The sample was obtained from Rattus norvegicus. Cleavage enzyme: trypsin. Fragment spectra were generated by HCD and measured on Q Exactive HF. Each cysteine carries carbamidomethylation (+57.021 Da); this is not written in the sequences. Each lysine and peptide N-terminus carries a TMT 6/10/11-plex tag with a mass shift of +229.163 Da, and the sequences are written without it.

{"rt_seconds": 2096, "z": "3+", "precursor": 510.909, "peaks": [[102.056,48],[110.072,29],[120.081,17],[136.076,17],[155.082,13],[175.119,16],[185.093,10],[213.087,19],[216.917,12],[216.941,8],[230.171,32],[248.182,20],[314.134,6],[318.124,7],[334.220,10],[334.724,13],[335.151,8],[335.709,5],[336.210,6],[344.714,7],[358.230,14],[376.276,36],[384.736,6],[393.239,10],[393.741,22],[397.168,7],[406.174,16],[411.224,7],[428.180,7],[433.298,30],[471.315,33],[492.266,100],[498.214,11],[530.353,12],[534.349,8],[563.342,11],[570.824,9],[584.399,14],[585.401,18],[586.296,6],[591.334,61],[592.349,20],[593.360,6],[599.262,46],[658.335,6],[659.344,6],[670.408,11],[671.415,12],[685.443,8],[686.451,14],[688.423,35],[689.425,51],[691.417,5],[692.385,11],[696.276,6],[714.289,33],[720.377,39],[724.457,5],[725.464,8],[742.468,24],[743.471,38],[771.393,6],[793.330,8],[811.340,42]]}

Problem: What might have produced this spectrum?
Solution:
  FDVEPDTYCR (99%)

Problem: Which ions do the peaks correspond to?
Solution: b2 at 492.266 | b3 at 591.334 | immonium E at 102.056 | y4 at 599.262 | y6 at 811.340 | b4 at 720.377 | y5 at 714.289 | cleaved tag at 230.171 | immonium Y at 136.076 | immonium F at 120.081 | y1 at 175.119 | y6²⁺ at 406.174 | y3 at 498.214 | a4 at 692.385 | a3 at 563.342 | y6-H2O at 793.330 | y2 at 335.151 | y6-H2O²⁺ at 397.168 | y2-NH3 at 318.124 | y5-H2O at 696.276 | y7³⁺ at 314.134
Likely co-fragmented peptide: GAILTGPPGTGK (3+, m/z 509.65): b2 at 358.230 | y1 at 376.276 | y2 at 433.298 | b3 at 471.315 | y3 at 534.349 | b4 at 584.399 | b5 at 685.443 | y5 at 688.423 | b6 at 742.468